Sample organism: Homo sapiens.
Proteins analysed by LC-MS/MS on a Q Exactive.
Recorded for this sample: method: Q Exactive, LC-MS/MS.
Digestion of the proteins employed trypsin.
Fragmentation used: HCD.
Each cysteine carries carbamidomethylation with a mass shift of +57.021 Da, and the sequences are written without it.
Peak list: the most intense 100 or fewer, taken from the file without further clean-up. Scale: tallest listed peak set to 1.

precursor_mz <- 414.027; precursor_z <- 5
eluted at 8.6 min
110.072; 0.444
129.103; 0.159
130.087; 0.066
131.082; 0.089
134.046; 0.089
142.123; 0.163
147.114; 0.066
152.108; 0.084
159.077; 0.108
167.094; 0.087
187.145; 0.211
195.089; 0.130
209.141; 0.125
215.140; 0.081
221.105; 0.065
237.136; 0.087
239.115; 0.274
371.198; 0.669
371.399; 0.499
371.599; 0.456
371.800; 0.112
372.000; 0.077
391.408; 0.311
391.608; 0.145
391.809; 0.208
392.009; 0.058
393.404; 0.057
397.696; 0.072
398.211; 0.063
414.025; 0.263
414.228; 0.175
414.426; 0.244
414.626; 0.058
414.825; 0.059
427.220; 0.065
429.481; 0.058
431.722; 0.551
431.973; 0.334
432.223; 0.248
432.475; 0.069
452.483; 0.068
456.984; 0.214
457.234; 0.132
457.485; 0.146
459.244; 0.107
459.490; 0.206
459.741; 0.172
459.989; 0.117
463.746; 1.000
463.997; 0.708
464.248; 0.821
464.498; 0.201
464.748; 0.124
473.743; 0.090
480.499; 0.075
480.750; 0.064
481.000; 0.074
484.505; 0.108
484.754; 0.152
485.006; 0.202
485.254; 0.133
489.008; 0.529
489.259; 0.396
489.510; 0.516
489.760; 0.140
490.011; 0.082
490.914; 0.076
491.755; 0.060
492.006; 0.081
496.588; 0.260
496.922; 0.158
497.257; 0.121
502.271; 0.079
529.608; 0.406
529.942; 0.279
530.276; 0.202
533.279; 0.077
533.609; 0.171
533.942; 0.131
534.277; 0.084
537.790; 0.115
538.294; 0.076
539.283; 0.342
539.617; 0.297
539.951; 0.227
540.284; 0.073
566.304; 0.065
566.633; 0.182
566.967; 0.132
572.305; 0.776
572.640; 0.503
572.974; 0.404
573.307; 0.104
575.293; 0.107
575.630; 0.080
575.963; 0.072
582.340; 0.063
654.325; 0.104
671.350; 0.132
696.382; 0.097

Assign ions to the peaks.
y1 +K = 147.11, y8++ = 502.27, y9++ +A = 537.79, y13+++ = 539.28, y14+++ +V = 572.31, y15^5 +H = 371.20, y16^5 +T = 391.41, b2 +LT = 215.14, y1-H2O = 129.10, y1-NH3 = 130.09, a2 = 187.15, precursor^5 = 414.03, Imm-H = 110.07, y15^5 isotope = 371.40, y15^5 2nd isotope = 371.60, y15^5 3rd isotope = 371.80, y16^5 isotope = 391.61, y16^5 2nd isotope = 391.81, y16^5 3rd isotope = 392.01, precursor^5 isotope = 414.23, precursor^5 2nd isotope = 414.43, precursor^5 3rd isotope = 414.63, y9++ isotope = 538.29, y13+++ isotope = 539.62, y13+++ 2nd isotope = 539.95, y13+++ 3rd isotope = 540.28, y14+++ isotope = 572.64, y14+++ 2nd isotope = 572.97, y14+++ 3rd isotope = 573.31

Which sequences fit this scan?
LTHVQRQEAAQSRREEK - 0.99